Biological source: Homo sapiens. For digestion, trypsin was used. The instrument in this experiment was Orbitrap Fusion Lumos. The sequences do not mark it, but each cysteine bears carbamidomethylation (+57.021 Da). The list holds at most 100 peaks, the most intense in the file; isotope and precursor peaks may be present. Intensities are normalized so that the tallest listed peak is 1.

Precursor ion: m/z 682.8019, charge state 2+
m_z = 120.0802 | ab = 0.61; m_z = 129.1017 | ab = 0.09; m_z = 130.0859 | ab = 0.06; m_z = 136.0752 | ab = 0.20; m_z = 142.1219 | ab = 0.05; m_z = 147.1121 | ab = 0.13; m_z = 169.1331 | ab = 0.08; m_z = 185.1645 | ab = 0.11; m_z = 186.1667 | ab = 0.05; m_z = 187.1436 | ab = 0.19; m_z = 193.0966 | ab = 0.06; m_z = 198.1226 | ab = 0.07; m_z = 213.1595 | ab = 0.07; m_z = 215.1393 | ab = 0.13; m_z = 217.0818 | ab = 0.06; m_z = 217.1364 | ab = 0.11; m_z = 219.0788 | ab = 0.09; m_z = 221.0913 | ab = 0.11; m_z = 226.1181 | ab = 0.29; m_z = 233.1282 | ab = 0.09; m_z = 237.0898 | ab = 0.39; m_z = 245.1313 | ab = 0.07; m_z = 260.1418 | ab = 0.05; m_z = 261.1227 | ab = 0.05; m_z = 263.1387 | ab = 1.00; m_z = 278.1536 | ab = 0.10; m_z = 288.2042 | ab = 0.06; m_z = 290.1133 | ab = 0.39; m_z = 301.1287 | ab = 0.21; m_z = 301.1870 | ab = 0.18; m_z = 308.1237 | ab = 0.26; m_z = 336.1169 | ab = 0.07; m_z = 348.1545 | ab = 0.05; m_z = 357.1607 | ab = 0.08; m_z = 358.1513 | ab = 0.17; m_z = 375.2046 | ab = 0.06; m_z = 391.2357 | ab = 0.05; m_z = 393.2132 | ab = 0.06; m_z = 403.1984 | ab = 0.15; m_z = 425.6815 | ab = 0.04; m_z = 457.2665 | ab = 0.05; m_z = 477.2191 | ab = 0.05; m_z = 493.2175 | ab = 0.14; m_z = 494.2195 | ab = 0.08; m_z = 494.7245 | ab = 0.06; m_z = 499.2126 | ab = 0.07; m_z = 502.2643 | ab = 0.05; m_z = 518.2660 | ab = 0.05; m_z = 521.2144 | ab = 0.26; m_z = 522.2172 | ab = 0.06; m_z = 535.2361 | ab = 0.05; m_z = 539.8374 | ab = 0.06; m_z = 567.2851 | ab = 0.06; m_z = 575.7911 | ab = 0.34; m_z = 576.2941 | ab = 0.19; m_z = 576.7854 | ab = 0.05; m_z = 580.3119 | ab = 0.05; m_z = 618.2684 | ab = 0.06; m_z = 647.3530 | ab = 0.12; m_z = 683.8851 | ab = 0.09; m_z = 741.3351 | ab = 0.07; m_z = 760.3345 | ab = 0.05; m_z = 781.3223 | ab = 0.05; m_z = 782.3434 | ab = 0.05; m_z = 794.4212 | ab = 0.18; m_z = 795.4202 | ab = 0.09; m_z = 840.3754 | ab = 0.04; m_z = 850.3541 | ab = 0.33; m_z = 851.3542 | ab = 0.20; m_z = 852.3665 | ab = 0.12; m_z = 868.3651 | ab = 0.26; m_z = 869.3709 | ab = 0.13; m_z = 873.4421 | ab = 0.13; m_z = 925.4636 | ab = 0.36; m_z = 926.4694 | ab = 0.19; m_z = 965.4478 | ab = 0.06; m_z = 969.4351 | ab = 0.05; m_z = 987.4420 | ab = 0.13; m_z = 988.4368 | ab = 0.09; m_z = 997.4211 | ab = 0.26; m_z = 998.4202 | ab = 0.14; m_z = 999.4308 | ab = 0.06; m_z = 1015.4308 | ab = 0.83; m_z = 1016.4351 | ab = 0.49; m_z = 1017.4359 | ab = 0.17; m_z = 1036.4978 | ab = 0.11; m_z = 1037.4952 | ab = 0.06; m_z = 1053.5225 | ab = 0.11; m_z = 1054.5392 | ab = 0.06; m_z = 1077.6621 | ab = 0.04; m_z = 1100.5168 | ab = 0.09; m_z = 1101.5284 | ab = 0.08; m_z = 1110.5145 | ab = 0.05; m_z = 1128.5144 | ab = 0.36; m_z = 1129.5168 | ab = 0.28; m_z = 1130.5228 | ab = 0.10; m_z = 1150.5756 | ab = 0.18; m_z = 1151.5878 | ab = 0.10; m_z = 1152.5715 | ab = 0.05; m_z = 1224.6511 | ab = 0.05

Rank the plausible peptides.
#1 YHGYPYSFLMS, 99%

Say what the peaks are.
120.0802 -> F immonium, 136.0752 -> Y immonium, 219.0788 -> y2-H2O, 237.0898 -> y2, 301.1287 -> b2, 348.1545 -> int PYS, 358.1513 -> b3, 425.6815 -> b7-H2O++, 493.2175 -> a4, 494.2195 -> a4 13C, 499.2126 -> b8-H2O++, 521.2144 -> b4, 522.2172 -> b4 13C, 618.2684 -> b5, 781.3223 -> b6, 850.3541 -> b7-H2O, 851.3542 -> b7-H2O 13C, 868.3651 -> b7, 869.3709 -> b7 13C, 987.4420 -> a8, 988.4368 -> a8 13C, 997.4211 -> b8-H2O, 998.4202 -> b8-H2O 13C, 999.4308 -> b8-H2O 13C2, 1015.4308 -> b8, 1016.4351 -> b8 13C, 1017.4359 -> b8 13C2, 1100.5168 -> a9, 1101.5284 -> a9 13C, 1110.5145 -> b9-H2O, 1128.5144 -> b9, 1129.5168 -> b9 13C, 1130.5228 -> b9 13C2

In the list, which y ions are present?
y2.